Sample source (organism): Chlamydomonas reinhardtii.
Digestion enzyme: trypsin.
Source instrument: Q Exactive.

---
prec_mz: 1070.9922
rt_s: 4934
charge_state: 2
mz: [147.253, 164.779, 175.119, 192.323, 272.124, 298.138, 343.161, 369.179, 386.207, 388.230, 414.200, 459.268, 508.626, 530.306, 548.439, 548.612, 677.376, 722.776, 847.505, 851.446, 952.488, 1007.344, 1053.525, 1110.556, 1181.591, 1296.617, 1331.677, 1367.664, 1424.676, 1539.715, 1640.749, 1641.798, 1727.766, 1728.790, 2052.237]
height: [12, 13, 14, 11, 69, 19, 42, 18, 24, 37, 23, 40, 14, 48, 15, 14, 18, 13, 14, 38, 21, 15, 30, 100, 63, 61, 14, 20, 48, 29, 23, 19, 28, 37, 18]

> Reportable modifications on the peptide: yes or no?
No, none to report.

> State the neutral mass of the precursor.
Taking the proton mass 1.00728 off the m/z and then multiplying by 2 gives 2139.970 Da.

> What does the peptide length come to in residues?
24 residues.

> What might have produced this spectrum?
DGVAASTDGADAGTTSSFAAGGVR [0.99]

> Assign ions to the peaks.
175.119 y1, 272.124 b3, 343.161 b4, 386.207 a5, 388.230 y4, 414.200 b5, 459.268 y5, 530.306 y6, 677.376 y7, 851.446 y9, 952.488 y10, 1053.525 y11, 1110.556 y12, 1181.591 y13, 1296.617 y14, 1367.664 y15, 1424.676 y16, 1539.715 y17, 1640.749 y18, 1727.766 y19

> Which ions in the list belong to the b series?
b3, b4 and b5.

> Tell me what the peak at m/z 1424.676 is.
Identity of m/z 1424.676: y16 - the last 16 residues (GADAGTTSSFAAGGVR), charge 1+.

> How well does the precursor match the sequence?
The mass error is +1.4 ppm, as the calculated m/z is 1070.9907.